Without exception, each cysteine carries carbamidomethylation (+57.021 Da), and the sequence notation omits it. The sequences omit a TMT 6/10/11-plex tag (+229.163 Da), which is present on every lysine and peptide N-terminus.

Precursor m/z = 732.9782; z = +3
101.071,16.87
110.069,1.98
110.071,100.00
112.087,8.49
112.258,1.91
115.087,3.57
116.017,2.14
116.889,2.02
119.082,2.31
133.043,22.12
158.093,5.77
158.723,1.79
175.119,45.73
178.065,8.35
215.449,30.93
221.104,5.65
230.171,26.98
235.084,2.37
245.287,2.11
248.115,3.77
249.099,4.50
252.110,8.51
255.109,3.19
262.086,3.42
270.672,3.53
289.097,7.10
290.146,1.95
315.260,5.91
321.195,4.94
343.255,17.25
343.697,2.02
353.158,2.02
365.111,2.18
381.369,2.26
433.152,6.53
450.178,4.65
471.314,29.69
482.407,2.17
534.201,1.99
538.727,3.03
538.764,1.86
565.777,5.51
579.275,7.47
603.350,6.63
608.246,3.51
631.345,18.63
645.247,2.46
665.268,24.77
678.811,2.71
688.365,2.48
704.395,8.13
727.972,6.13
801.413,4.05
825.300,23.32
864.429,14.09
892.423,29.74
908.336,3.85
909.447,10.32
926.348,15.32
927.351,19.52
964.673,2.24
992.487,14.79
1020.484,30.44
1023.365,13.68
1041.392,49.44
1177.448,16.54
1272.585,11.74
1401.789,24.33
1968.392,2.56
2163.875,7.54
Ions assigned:
m/z 175.119: y1
m/z 290.146: y2
m/z 450.178: y3
m/z 608.246: y5
m/z 665.268: y6
m/z 825.300: y7
m/z 926.348: y8
m/z 1177.448: y10
m/z 343.255: b1
m/z 471.314: b2
m/z 631.345: b3
m/z 892.423: b5
m/z 1020.484: b6
m/z 579.275: b7++
m/z 158.093: y1-NH3
m/z 433.152: y3-NH3
m/z 534.201: y4-NH3
m/z 908.336: y8-H2O
m/z 1023.365: y9-NH3
m/z 315.260: a1
m/z 603.350: a3
m/z 864.429: a5
m/z 992.487: a6
m/z 252.110: int(HN)
m/z 262.086: int(CT)
m/z 289.097: int(QC)
m/z 353.158: int(HNT)
m/z 101.071: imm Q
m/z 110.071: imm H
m/z 112.087: imm R-NH3
m/z 133.043: imm C(cam)
m/z 230.171: intact tag
Putative peptide: LQCTCQHNTCGGTCDR [almost certain, 99%]
PTMs: only the fixed ones
Formula: C80[13C]4H138N29[15N]O31S4
Calculated mass: 2195.9132 Da
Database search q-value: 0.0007
From protein: Laminin subunit alpha-5 (LAMA5, O15230)
Observed mass: 2195.913 Da

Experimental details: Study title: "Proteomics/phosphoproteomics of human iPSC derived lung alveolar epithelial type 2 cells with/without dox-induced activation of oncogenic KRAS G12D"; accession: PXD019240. Sample origin: Homo sapiens. Sample details: strain: iPSC line with NKX2-1 GFP and SFTPC tdTomato reporters; material: iPSC-derived alveolar epithelial type 2 cells; genotype: doxycycline-inducible KRAS G12D in AAVS1; extract: whole proteome; tmt mix: doxycycline vs vehicle. The sample was digested using trypsin. Tandem mass spectra were obtained on Q Exactive HF-X. The software merged each recognised isotope cluster into one peak at charge 1.